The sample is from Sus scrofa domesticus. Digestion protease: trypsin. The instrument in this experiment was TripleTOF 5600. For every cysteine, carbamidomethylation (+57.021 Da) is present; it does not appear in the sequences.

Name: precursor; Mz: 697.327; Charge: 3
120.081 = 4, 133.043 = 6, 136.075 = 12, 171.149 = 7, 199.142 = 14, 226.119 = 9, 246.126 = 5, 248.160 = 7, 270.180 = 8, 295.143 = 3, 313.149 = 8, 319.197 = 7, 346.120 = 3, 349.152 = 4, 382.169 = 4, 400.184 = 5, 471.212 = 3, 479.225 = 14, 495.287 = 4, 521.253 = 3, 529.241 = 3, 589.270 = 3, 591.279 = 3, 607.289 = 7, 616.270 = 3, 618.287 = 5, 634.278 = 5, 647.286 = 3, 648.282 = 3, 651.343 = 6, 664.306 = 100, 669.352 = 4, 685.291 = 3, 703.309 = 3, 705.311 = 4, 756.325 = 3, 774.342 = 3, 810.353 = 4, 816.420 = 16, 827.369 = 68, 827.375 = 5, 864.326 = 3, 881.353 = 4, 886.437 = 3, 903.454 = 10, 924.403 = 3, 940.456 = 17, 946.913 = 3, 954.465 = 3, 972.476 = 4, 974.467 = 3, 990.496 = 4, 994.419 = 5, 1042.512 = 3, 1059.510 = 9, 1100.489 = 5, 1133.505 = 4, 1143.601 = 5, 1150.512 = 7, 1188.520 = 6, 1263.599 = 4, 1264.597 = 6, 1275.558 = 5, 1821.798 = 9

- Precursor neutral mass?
  The calculation (m/z − 1.00728) × 3 returns 2088.959 Da.

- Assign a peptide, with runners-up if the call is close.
  VVAPQSSFSSCLYGQCATK
Posterior probability: 0.99

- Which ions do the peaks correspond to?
  248.160,y2
319.197,y3
479.225,y4
607.289,y5
664.306,y6
827.369,y7
940.456,y8
1100.489,y9
199.142,b2
270.180,b3
495.287,b5
669.352,b7
816.420,b8
903.454,b9
990.496,b10
1150.512,b11
1263.599,b12
589.270,y5-H2O
295.143,y5-H2O^2
647.286,y6-NH3
810.353,y7-NH3
651.343,b7-H2O
886.437,b9-NH3
972.476,b10-H2O
1133.505,b11-NH3
171.149,a2
226.119,internal PQ
313.149,internal PQS
349.152,internal YGQ
400.184,internal PQSS
634.278,internal PQSSFS
120.081,immonium F
133.043,immonium C(cam)
136.075,immonium Y

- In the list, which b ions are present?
  b2, b3, b5, b7, b8, b9, b10, b11 and b12.

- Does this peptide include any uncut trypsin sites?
  No site was missed.

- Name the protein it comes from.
  Zonadhesin (ZAN, Q28983), residues 1402 to 1420 (shared; other genes: 8).

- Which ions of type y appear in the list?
  y2, y3, y4, y5, y6, y7, y8 and y9.